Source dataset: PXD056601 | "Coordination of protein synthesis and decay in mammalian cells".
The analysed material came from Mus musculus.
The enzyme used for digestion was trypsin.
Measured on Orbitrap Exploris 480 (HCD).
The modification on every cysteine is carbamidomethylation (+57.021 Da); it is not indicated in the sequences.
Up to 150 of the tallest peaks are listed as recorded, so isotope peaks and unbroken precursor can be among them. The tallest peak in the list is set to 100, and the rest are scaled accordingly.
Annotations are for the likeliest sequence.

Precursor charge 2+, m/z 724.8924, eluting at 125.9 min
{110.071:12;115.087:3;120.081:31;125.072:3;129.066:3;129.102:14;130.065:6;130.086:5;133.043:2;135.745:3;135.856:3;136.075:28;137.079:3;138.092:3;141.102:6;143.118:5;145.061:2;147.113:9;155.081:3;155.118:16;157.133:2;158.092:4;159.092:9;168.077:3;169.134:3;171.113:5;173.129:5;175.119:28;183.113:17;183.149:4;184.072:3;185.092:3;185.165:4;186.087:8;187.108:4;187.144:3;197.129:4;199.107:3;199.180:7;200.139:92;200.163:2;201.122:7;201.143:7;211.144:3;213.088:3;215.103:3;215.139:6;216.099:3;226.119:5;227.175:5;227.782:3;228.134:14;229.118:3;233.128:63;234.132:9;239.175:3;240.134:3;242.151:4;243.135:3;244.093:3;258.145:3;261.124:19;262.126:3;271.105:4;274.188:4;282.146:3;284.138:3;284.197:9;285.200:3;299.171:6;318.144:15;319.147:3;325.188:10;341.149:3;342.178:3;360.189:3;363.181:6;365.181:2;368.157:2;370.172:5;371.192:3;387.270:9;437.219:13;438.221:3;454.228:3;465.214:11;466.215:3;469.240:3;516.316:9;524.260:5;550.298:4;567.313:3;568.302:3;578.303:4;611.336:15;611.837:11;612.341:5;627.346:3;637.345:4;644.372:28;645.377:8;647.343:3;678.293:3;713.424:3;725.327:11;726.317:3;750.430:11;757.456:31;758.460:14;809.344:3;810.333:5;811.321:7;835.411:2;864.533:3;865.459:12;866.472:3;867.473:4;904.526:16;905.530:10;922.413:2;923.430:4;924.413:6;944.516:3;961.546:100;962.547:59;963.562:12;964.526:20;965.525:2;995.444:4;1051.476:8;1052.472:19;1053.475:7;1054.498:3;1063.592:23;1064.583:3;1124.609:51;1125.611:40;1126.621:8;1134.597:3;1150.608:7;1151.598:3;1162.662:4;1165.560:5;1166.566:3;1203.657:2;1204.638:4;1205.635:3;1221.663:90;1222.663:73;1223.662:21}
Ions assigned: immonium F (120.081) | immonium Y (136.075) | immonium Y iso1 (137.079) | y1-NH3 (158.092) | y1 (175.119) | int(LP-CO) (183.149) | a2 (200.139) | a2 iso1 (201.143) | int(LP) (211.144) | int(EL-CO) (215.139) | b2 (228.134) | int(PY-CO) (233.128) | int(PY-CO) iso1 (234.132) | int(IQ) (242.151) | int(EL) (243.135) | int(PY) (261.124) | int(PY) iso1 (262.126) | y2 (274.188) | int(PYG) (318.144) | int(PYG) iso1 (319.147) | b3 (325.188) | int(YGF) (368.157) | int(IQE) (371.192) | y3 (387.270) | int(PYGF) (465.214) | int(PYGF) iso1 (466.215) | y4 (516.316) | y10++ (611.336) | y10++ iso1 (611.837) | y10++ iso2 (612.341) | y5-NH3 (627.346) | y5 (644.372) | y5 iso1 (645.377) | y6 (757.456) | y6 iso1 (758.460) | y7 (904.526) | y7 iso1 (905.530) | y8-NH3 (944.516) | y8 (961.546) | y8 iso1 (962.547) | y9 (1124.609) | y9 iso1 (1125.611) | y9 iso2 (1126.621) | y10-H2O (1203.657) | y10-NH3 (1204.638) | y10-NH3 iso1 (1205.635) | y10 (1221.663) | y10 iso1 (1222.663) | y10 iso2 (1223.662)
Best candidate: NLPYGFIQELVR
Confidence: 90%
Intensity explained: 65%
Bond coverage: 10 of 11
Stretches of unproven order: N1-L2
Likely interfering peptide: GSGSVVVDLLYWR (2+, m/z 725.89): b2 (145.061) | y3 (524.260) | y4 (637.345) | y5 (750.430) | y6 (865.459) | y7 (964.526) | y8 (1063.592) | y9 (1162.662)